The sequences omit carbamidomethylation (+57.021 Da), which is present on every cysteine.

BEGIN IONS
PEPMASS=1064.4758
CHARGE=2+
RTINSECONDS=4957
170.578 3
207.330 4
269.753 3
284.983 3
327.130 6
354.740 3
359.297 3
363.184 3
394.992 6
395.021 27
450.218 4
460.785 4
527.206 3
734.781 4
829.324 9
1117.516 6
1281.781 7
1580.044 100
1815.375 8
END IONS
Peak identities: y3 at 363.184, y4 at 450.218
Interpretation: (pyro)-QFNPDNEALINEYFSSEK
Chance of being right: 0.60
Precursor neutral mass: 2126.937 Da

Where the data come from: The biological material was derived from Schistosoma mansoni. Cleavage enzyme: trypsin. Data were collected on Q Exactive HF.